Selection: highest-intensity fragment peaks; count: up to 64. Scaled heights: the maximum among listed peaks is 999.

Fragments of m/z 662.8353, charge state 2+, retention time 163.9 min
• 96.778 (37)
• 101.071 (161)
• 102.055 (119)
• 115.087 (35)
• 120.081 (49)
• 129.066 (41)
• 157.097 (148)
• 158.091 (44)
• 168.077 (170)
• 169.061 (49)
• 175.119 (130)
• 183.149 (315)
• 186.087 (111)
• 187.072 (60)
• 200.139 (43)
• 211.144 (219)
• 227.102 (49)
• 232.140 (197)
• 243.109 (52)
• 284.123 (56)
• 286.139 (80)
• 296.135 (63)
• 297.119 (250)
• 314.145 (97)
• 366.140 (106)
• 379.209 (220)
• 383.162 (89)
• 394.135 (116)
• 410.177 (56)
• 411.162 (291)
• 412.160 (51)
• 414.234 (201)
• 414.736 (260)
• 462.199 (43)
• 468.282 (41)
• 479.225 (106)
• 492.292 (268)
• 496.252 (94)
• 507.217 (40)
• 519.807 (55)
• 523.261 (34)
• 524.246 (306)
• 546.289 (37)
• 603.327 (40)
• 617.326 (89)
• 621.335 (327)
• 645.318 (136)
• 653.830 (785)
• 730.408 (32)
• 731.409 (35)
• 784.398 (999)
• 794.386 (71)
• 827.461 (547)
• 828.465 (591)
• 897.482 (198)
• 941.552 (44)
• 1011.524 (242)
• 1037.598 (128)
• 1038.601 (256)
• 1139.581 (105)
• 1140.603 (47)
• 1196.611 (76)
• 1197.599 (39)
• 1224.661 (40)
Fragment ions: 175.119 = y1+ +R; 232.140 = y2+ +G; 379.209 = y3+ +F; 492.292 = y4+ +L; 621.335 = y5+ +E; 784.398 = y6+ +Y; 897.482 = y7+ +I; 1011.524 = y8+ +N; 1139.581 = y9+ +Q; 1196.611 = y10+ +G; 186.087 = b2+ +QG; 314.145 = b3+ +Q; 603.327 = y5-H2O+; 168.077 = b2-H2O+; 169.061 = b2-NH3+; 296.135 = b3-H2O+; 297.119 = b3-NH3+; 410.177 = b4-H2O+; 411.162 = b4-NH3+; 523.261 = b5-H2O+; 524.246 = b5-NH3+; 101.071 = a1+; 158.091 = a2+; 653.830 = precursor-H2O++; 243.109 = QN internal; 102.055 = Imm-E; 120.081 = Imm-F
Call: QGQNIYELFGR 99%
Mods: none; Elemental formula: C59H89N17O18; Precursor mass error: -0.8 ppm; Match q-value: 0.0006; Neutral mass: 1323.656 Da; Stretches of unproven order: none

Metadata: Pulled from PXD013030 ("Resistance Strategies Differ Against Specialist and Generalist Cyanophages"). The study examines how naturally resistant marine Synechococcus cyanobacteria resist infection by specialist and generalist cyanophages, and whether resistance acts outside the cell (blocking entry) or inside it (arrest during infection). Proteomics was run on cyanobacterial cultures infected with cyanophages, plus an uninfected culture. Sample details: organism: Synechococcus; treatment: cyanophage infection. Protein cleavage by trypsin. Data were collected with HCD fragmentation on Q Exactive.